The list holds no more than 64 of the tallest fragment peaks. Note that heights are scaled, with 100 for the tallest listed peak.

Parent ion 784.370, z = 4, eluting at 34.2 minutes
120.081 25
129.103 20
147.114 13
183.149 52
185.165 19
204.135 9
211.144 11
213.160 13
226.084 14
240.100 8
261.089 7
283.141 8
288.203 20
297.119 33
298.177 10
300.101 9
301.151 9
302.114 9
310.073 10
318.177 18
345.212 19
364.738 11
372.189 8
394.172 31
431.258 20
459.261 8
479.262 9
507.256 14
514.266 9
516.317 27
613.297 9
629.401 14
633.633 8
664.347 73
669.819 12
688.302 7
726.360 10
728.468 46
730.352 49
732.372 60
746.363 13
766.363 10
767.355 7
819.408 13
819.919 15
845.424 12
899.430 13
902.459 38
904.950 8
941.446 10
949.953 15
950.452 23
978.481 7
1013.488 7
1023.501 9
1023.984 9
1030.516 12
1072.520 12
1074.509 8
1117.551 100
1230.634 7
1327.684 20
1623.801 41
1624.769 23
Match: KETW(ox)QQGNTFTC(cam)SVLHEGLHNHHTEK - long shot, 30%; or another sequence or form - likely, 70%
Observed mass: 3133.451 Da
Peak assignments: {"120.081": "Imm-F", "129.103": "y1-H2O", "147.114": "y1", "514.266": "y4", "633.633": "y16+++", "669.819": "y11++", "688.302": "b17+++", "726.360": "y12++", "819.408": "y14++", "899.430": "y15++", "941.446": "y16-NH3++", "949.953": "y16++", "950.452": "y16++ isotope", "1023.501": "y17++", "1072.520": "y9"}

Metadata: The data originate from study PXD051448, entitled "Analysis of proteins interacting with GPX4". The origin of the sample is Homo sapiens. Digestion: trypsin. The measurements used LTQ Orbitrap as the mass spectrometer and HCD for fragmentation.